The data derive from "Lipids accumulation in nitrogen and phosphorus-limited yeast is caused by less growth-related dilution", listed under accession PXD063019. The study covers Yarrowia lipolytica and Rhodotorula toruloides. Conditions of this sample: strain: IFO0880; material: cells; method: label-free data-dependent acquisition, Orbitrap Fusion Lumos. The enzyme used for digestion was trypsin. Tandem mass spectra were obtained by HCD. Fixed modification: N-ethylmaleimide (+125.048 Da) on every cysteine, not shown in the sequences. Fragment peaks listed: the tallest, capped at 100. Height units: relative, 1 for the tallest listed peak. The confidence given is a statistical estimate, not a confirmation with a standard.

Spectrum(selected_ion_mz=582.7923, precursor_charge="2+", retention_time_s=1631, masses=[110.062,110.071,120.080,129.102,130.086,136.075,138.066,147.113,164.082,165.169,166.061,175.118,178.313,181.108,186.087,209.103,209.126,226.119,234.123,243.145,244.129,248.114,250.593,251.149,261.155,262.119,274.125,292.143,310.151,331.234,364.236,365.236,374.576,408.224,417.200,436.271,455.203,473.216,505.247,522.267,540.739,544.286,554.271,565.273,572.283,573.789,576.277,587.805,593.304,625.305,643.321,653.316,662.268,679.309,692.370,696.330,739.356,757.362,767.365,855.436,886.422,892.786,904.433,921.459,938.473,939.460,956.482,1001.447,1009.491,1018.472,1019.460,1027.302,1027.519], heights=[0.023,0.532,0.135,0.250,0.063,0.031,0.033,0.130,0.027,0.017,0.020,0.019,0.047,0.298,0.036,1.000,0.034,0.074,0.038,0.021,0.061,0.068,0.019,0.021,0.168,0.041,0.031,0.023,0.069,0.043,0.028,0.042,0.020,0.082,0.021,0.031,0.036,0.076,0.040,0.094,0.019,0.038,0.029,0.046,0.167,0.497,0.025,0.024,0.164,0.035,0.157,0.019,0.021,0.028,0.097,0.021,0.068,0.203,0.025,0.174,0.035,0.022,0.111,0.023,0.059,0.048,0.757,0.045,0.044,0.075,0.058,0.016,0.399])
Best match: HATYVANFNK (99%)
Formula: C53H77N15O15
Theoretical neutral mass: 1163.5724 Da
Mass error: -2.0 ppm
Share of listed intensity explained: 86%
Backbone bonds with an ion: 9 of 9
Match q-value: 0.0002
Residues whose order the peaks leave open: none
Ions assigned: imm(H) (110.071); imm(F) (120.080); y1-H2O (129.102); y1-NH3 (130.086); imm(Y) (136.075); y1 (147.113); a2 (181.108); int. AN (186.087); b2 (209.103); int. NF-CO (234.123); y2-H2O (243.145); y2-NH3 (244.129); y2 (261.155); int. NF (262.119); b3-H2O (292.143); b3 (310.151); y3 (408.224); b4-H2O (455.203); b4 (473.216); y4 (522.267); a5 (544.286); b5-H2O (554.271); b5 (572.283); prec-H2O²⁺ (573.789); y5-NH3 (576.277); y5 (593.304); b6-H2O (625.305); b6 (643.321); y6 (692.370); b7-H2O (739.356); b7 (757.362); y7 (855.436); b8-H2O (886.422); b8 (904.433); y8-H2O (938.473); y8-NH3 (939.460); y8 (956.482); b9-NH3 (1001.447); b9 (1018.472); y9 (1027.519)